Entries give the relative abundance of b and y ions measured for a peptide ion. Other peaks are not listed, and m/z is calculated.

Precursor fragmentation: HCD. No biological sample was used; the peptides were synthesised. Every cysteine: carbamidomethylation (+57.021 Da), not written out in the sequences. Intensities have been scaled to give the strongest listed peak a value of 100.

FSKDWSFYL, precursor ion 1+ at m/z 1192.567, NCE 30
m/z 235.108, intensità 18 b2
m/z 295.165, intensità 15 y2
m/z 363.203, intensità 21 b3
m/z 478.230, intensità 100 b4
m/z 664.309, intensità 71 b5
m/z 751.341, intensità 50 b6
m/z 898.409, intensità 32 b7
m/z 958.467, intensità 14 y7
m/z 1061.473, intensità 33 b8

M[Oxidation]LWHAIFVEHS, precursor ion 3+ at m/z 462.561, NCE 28
m/z 106.050, intensità 7 y1
m/z 236.114, intensità 4 y4(2+)
m/z 243.109, intensità 49 y2
m/z 261.127, intensità 5 b2
m/z 292.636, intensità 13 b4(2+)
m/z 309.648, intensità 15 y5(2+)
m/z 328.155, intensità 14 b5(2+)
m/z 372.151, intensità 34 y3
m/z 384.697, intensità 2 b6(2+)
m/z 447.206, intensità 7 b3
m/z 458.231, intensità 1 b7(2+)
m/z 470.238, intensità 26 y8(2+)
m/z 471.220, intensità 44 y4
m/z 563.277, intensità 42 y9(2+)
m/z 572.286, intensità 4 b9(2+)
m/z 584.265, intensità 9 b4
m/z 618.288, intensità 100 y5
m/z 619.819, intensità 10 y10(2+)
m/z 655.302, intensità 20 b5
m/z 731.372, intensità 17 y6
m/z 768.386, intensità 8 b6
m/z 802.409, intensità 14 y7
m/z 915.455, intensità 3 b7
m/z 939.468, intensità 3 y8

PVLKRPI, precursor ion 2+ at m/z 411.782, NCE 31
m/z 132.102, intensità 1 y1
m/z 197.128, intensità 23 b2
m/z 229.155, intensità 4 y2
m/z 310.213, intensità 2 b3
m/z 313.721, intensità 3 y5(2+)
m/z 363.255, intensità 7 y6(2+)
m/z 385.256, intensità 7 y3
m/z 513.351, intensità 30 y4
m/z 594.409, intensità 1 b5
m/z 626.435, intensità 100 y5
m/z 725.503, intensità 44 y6

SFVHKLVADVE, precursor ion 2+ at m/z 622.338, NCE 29
m/z 148.060, intensità 42 y1
m/z 235.108, intensità 40 b2
m/z 247.129, intensità 43 y2
m/z 334.176, intensità 15 b3
m/z 455.753, intensità 17 y8(2+)
m/z 471.235, intensità 29 b4
m/z 499.277, intensità 100 b9(2+)
m/z 505.287, intensità 18 y9(2+)
m/z 548.811, intensità 38 b10(2+)
m/z 773.440, intensità 18 y7
m/z 811.482, intensità 36 b7
m/z 882.520, intensità 23 b8
m/z 910.499, intensità 34 y8
m/z 997.547, intensità 67 b9